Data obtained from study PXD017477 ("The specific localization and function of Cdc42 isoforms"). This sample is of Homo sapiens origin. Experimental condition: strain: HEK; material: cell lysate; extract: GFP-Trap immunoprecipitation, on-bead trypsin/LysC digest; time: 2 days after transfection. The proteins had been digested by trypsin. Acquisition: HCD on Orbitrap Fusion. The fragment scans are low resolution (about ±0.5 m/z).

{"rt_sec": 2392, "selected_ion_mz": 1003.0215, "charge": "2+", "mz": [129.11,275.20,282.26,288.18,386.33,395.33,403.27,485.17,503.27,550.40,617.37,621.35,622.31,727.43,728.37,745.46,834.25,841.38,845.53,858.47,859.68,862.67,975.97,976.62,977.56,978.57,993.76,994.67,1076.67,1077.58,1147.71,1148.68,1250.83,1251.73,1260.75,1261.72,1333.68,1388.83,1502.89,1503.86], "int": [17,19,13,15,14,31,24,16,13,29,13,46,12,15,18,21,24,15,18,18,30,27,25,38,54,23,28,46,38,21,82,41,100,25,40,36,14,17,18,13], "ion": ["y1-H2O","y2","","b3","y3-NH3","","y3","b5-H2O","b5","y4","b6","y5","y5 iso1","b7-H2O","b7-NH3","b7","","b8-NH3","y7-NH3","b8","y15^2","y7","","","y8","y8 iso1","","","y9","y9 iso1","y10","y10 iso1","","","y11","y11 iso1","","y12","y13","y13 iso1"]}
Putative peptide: TGESQNQLAVDQIAFQKK (prob. 99%)
Formula: C86H141N25O30
Calculated monoisotopic mass: 2004.0276 Da
Error: +0.4 ppm
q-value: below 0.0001
Source protein: Fanconi anemia group D2 protein (FANCD2, Q9BXW9)
Protein positions: 61-78
Order taken from the database: T1-E3, S4-Q5, Q12-I13